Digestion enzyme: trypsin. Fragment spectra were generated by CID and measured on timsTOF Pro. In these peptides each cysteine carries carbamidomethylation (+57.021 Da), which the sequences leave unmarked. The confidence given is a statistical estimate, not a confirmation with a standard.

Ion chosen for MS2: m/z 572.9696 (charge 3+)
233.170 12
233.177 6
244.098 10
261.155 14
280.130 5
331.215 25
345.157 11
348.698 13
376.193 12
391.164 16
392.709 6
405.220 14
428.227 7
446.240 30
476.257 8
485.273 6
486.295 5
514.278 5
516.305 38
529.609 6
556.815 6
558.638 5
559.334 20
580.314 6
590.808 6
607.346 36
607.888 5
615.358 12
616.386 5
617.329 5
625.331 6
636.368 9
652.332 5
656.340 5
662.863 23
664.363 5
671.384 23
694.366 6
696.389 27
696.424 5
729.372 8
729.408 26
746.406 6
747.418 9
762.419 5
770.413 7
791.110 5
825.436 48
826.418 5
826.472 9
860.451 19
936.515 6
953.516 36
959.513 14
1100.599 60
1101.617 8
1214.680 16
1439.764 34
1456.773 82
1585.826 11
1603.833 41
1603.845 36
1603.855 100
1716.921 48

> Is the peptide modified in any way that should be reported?
Nope.

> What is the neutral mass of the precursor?
Computed: 1715.887 Da. Method: (m/z − 1.00728) × 3.

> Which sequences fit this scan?
LFDQIFKEHLDGVR
Posterior probability: 99%

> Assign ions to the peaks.
a2 (233.170) | DQ internal (244.098) | y3 (331.215) | y6(2+) (348.698) | b3 (376.193) | FDQ internal (391.164) | FKE internal (405.220) | y4-H2O (428.227) | y4 (446.240) | y5 (559.334) | y10(2+) (607.346) | b5 (617.329) | y11-NH3(2+) (662.863) | y11(2+) (671.384) | y6 (696.389) | b6-H2O (746.406) | y7 (825.436) | y8-NH3 (936.515) | y8 (953.516) | y9 (1100.599) | y12-NH3 (1439.764) | y12 (1456.773) | y13-H2O (1585.826) | y13 (1603.833) | p (1716.921)